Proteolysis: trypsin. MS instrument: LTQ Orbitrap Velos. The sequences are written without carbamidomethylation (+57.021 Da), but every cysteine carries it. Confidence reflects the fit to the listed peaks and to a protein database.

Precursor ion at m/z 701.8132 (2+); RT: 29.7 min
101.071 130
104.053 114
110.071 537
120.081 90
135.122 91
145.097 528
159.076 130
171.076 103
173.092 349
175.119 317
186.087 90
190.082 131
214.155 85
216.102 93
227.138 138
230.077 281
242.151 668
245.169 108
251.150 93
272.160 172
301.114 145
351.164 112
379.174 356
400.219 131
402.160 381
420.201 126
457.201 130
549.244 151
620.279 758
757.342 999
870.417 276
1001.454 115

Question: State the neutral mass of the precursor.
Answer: 1401.612 Da = 2 × (m/z − 1.00728).

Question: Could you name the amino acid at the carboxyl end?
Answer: The residue is arginine (R).

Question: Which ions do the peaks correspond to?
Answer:
y1: 175.119
y3: 420.201
y4: 549.244
y5: 620.279
y6: 757.342
y6 2+: 379.174
y7: 870.417
y8: 1001.454
b2: 173.092
b4: 402.160
a2: 145.097
internal AN: 186.087
internal ND: 230.077
internal IH: 251.150
internal AND: 301.114
imm M: 104.053
imm H: 110.071

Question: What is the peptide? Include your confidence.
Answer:
  TANDMIHAENMR (almost certain)

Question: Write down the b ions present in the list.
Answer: b2 and b4.

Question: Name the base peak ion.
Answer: The peak at m/z 757.342 comes from y6, that is, the last 6 residues (HAENMR), charge 1+.

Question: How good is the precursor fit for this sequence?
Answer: By calculation the m/z is 701.8137, which means an error of -0.8 ppm.